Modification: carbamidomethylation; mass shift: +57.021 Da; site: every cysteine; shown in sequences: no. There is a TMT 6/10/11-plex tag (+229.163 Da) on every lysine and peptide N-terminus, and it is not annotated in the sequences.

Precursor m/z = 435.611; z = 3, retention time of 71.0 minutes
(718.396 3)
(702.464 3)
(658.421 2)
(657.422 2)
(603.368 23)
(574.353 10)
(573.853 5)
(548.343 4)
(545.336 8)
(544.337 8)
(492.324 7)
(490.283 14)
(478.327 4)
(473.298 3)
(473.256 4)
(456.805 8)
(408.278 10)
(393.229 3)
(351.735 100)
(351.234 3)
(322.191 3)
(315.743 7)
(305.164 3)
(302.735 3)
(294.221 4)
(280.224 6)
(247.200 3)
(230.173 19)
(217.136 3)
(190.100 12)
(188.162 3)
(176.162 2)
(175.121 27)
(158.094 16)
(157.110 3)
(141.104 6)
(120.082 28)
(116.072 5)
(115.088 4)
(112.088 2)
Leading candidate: KDLPAFR
Match probability: 99%
Could also be: n/a
Modifications: only the fixed ones
Theoretical neutral mass: 1303.8018 Da
Matched intensity: 73%
Cleavages seen: 6 of 6
Taxon: Desulfitobacterium hafniense
Residues the ladder does not order: none
Ion assignments:
175.121 y1 +R
322.191 y2 +F
393.229 y3 +A
490.283 y4 +P
603.368 y5 +L
718.396 y6 +D
294.221 b1²⁺ +K
702.464 b2 +D
351.735 b2²⁺
408.278 b3²⁺ +L
456.805 b4²⁺ +P
492.324 b5²⁺ +A
157.110 y1-H2O
158.094 y1-NH3
305.164 y2-NH3
473.256 y4-NH3
112.088 imm. R-NH3
120.082 imm. F
230.173 intact tag

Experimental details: The material is from Desulfitobacterium hafniense DCB-2. Sample conditions: strain: DCB-2; material: cells; extract: OFF-Gel peptide fraction; fraction: 12. The digesting enzyme was trypsin. Instrument = Orbitrap Fusion Lumos; fragmentation = HCD.